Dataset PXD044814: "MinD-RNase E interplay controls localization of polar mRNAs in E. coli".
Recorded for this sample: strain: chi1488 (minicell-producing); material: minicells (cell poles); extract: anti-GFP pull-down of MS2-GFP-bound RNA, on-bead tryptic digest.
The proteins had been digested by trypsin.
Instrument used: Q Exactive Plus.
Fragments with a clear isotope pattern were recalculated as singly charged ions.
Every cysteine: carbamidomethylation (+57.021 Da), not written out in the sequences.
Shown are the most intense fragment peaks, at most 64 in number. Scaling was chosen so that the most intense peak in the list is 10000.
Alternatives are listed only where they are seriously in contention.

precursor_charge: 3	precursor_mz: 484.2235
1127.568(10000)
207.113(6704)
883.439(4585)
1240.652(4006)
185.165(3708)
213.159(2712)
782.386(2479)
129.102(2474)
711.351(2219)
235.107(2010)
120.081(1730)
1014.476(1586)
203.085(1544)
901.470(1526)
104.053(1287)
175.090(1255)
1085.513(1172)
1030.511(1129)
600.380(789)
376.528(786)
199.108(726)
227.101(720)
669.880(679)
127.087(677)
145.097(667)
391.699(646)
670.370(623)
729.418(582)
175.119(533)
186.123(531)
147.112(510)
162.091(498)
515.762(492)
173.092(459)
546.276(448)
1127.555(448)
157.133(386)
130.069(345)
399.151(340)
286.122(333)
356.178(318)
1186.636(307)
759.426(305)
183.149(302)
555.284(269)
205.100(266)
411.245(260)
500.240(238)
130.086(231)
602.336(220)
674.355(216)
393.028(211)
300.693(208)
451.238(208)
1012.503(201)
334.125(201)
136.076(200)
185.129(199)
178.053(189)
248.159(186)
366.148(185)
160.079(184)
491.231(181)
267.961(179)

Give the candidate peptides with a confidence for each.
SFMAMTAGNEHVR
Confidence: very high, 99%

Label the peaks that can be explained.
M immonium = 104.053, F immonium = 120.081, y(1)+ = 175.119, a(2)+ = 207.113, b(2)+ = 235.107, internal-MAM = 334.125, y(6)++ = 356.178, b(3)+ = 366.148, y(7)++ = 391.699, y(3)+ = 411.245, y(6)+ = 711.351, y(7)+ = 782.386, y(8)+ = 883.439, y(9)+ = 1014.476, y(10)+ = 1085.513

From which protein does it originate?
Methyl-accepting chemotaxis protein IV (tap, P07018), residues 103 to 115.

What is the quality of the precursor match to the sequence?
The m/z should be 484.2237 in theory, so the error is -0.4 ppm.

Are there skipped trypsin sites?
There are none.

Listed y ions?
y1, y3, y6, y7, y8, y9 and y10.